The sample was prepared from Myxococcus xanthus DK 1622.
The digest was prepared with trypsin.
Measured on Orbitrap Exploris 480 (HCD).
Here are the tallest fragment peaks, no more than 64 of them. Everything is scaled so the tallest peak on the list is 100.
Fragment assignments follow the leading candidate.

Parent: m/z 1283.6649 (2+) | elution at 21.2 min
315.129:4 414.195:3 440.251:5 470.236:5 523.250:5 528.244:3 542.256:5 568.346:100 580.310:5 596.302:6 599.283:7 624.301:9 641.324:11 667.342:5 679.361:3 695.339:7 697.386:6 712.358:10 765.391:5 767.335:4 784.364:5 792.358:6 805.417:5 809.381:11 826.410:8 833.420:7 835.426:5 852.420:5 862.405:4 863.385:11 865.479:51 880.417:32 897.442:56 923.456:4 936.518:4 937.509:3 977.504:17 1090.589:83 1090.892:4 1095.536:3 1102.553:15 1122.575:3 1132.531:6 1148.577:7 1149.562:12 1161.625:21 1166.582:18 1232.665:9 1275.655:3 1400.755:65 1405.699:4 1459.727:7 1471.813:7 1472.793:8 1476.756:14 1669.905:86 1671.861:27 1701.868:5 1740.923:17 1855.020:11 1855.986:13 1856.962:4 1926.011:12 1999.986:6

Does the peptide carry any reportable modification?
Negative.

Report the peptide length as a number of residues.
Its length is 27 residues.

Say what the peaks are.
568.346	y5+
697.386	y6+
865.479	y8+
936.518	y9+
1090.589	y11+
1161.625	y12+
1232.665	y13+
1400.755	y15+
1471.813	y16+
1669.905	y18+
1740.923	y19+
1926.011	y21+
542.256	b5+
641.324	b6+
712.358	b7+
826.410	b8+
897.442	b9+
1095.536	b11+
1166.582	b12+
1405.699	b15+
1476.756	b16+
1701.868	b19+
624.301	b6-NH3+
695.339	b7-NH3+
809.381	b8-NH3+
880.417	b9-NH3+
1148.577	b12-H2O+
1149.562	b12-NH3+
1459.727	b16-NH3+
315.129	int NAE
523.250	int PGAPAE

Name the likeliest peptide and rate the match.
LNAENVANAPTAPAAAPGAPAEPPVQK
Confidence: near certain, 99%